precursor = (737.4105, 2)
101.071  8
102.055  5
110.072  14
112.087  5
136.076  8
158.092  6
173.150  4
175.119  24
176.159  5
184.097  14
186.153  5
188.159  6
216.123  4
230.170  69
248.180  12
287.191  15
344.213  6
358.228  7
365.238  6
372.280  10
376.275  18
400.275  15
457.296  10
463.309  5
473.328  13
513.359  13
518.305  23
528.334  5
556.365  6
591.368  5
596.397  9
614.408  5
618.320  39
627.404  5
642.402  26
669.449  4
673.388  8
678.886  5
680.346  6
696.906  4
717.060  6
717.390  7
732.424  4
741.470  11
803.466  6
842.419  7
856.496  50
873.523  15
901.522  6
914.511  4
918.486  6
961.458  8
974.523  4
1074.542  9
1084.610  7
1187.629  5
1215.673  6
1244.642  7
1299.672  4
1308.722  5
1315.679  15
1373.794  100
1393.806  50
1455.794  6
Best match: [TMT6plex]-GLLEVDK[Succinyl]QSR - strong, 90%
Modified residues: a TMT 6/10/11-plex tag on the N-terminus and succinylation on K7
Formula: C60[13C]4H109N16[15N]O22
Calculated monoisotopic mass: 1472.8038 Da
Backbone bonds with an ion: 8 of 9
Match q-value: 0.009
Fragment matches:
ion	m/z
y1+	175.12
y4+	618.32
y7+	961.46
y8+	1074.54
y9+	1187.63
b1+	287.19
b2+	400.28
b3+	513.36
b4+	642.40
b5+	741.47
b6+	856.50
b7+	1084.61
y1-NH3+	158.09
a2+	372.28
a4+	614.41
immonium Q	101.07
immonium E	102.06
immonium R-NH3	112.09
whole tag	230.17

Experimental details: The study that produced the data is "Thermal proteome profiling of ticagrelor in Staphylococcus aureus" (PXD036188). Derived from Staphylococcus aureus. The sample: tmt mix: ticagrelor doses and temperatures (2D thermal proteome profiling). Protein cleavage by trypsin. For these measurements the instrument was Q Exactive.